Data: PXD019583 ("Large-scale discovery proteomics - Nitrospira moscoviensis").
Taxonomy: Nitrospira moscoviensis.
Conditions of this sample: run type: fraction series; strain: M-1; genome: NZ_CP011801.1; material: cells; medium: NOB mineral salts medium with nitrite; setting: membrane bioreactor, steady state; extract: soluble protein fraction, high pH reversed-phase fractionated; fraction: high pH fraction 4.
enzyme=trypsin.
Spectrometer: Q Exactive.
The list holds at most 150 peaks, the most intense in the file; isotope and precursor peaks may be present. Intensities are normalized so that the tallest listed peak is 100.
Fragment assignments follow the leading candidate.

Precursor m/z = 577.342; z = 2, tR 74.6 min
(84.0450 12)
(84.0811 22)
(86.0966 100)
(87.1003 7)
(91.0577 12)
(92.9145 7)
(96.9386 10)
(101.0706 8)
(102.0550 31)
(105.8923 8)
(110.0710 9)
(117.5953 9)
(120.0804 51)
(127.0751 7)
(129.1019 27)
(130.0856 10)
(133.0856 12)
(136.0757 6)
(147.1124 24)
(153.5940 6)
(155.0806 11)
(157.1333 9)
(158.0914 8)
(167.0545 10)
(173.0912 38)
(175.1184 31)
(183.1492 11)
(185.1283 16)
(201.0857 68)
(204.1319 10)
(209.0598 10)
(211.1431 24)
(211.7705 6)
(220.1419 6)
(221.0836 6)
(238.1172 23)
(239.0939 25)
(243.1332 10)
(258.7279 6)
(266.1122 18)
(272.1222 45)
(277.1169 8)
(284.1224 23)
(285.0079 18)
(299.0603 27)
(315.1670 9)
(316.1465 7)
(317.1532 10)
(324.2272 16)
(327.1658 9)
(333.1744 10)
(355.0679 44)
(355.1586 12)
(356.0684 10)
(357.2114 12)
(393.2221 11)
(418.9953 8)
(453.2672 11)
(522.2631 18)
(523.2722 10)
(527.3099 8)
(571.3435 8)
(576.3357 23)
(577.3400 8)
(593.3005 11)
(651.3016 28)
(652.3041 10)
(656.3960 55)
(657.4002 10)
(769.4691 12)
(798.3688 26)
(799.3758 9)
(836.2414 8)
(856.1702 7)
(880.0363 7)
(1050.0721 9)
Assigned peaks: 86.0966 imm L/I | 201.0857 b2 | 656.3960 y6 | 272.1222 b3 | 173.0912 a2 | 102.0550 imm E | 129.1019 y1-H2O | 147.1124 y1 | 84.0811 imm K-NH3 | 324.2272 internal LLP | 84.0450 imm E-H2O | 769.4691 y7 | 453.2672 internal PLLE | 204.1319 y2 | 657.4002 y6 13C | 130.0856 y1-NH3 | 333.1744 y3 | 315.1670 y3-H2O | 577.3400 prec 2+ | 87.1003 imm L/I 13C | 316.1465 y3-NH3
Possible identities: {"AEALLPLLEGK": "almost certain"}
Chemical formula: C53H92N12O16
Calculated monoisotopic mass: 1152.6754 Da
Share of listed intensity explained: 42%
Backbone bonds with an ion: 7 of 10
Residues whose order the peaks leave open: A1-E2, P6-L8